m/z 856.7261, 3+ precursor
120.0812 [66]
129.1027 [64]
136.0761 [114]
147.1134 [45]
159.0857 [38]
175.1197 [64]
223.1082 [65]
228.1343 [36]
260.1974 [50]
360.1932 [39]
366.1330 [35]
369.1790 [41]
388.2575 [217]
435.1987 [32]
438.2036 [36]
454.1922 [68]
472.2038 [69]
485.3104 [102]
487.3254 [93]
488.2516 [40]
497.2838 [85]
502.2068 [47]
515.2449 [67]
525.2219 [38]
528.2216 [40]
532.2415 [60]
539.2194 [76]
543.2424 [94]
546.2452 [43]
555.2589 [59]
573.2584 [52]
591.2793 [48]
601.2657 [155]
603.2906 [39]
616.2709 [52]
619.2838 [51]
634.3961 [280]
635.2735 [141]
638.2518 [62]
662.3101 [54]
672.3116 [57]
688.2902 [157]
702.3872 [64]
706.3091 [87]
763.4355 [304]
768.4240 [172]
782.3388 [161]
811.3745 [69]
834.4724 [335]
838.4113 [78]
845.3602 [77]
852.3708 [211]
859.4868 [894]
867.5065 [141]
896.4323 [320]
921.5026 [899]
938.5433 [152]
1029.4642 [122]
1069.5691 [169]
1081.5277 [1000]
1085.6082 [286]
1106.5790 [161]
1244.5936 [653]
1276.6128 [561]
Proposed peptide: SYDGPVYAPTGSEYC[Carbamidomethyl]SAEFVGALK - 99%
Share of listed intensity explained: 50%
Bonds covered: 13 of 23
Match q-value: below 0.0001
Protein: Serine/threonine-protein phosphatase T (BN1205_096300, B6K8R8)
Protein positions: 222-245
Organism: Toxoplasma gondii
Observed mass: 2567.156 Da
Stretches of unproven order: S1-D3, G4-V6, A8-E13, G21-A22
Ions assigned:
mz,ion
147.11,y(1)
260.20,y(2)
388.26,y(4)
487.33,y(5)
634.40,y(6)
763.44,y(7)
834.47,y(8)
921.50,y(9)
1081.53,y(10)
1244.59,y(11)
366.13,b(3)
619.28,b(6)
782.34,b(7)
129.10,y(1)-H2O
601.27,b(6)-H2O
223.11,a(2)
591.28,a(6)
228.13,VGA internal
360.19,PVY internal
369.18,DGPV internal
472.20,PTGSE internal
635.27,PTGSEY internal
120.08,Imm-F
136.08,Imm-Y

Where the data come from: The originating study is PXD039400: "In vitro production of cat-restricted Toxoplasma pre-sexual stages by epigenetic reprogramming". The study covers Homo sapiens and Toxoplasma gondii RH. Experimental condition: strain: RH AP2XII-1 mAID / AP2XI-2 mAID; material: infected human foreskin fibroblast cells; genotype: AP2XII-1 and AP2XI-2 conditional double knockdown (auxin-inducible degron); treatment: indole-3-acetic acid (AP2 depletion); time: 48 h; medium: DMEM with 10% fetal bovine serum. Proteins were digested with trypsin. Instrument: Q Exactive HF.